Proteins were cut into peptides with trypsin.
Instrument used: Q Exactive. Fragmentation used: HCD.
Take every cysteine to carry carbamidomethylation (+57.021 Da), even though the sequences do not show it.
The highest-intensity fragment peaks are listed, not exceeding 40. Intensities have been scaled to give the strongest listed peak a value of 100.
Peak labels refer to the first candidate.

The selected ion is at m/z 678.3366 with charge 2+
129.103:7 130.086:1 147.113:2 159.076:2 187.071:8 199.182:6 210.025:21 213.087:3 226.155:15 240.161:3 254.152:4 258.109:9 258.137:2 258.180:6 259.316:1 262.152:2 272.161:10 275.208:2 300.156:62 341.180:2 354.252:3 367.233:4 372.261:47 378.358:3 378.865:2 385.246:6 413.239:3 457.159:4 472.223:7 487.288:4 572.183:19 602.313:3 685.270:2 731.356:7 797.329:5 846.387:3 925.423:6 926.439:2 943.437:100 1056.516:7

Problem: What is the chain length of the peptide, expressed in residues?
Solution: The peptide has 12 residues.

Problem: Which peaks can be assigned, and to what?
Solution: 943.437 y8 | 300.156 b3 | 372.261 y3 | 572.183 internal PDEDD | 226.155 internal PK | 272.161 a3 | 187.071 b2 | 731.356 y6 | 129.103 y1-H2O | 1056.516 y9 | 472.223 y8²⁺ | 925.423 y8-H2O | 385.246 a4 | 258.180 y2-NH3 | 487.288 y4 | 457.159 internal PDED | 213.087 internal PD | 846.387 y7 | 602.313 y5 | 354.252 y3-H2O | 413.239 b4 | 147.113 y1 | 159.076 a2 | 275.208 y2 | 341.180 internal DPK | 130.086 y1-NH3

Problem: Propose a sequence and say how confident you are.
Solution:
#1 ADLIPDEDDPKK 99%

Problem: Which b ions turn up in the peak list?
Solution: b2, b3 and b4.

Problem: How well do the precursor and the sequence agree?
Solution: Error in ppm: -2.2 (calculated m/z 678.3381).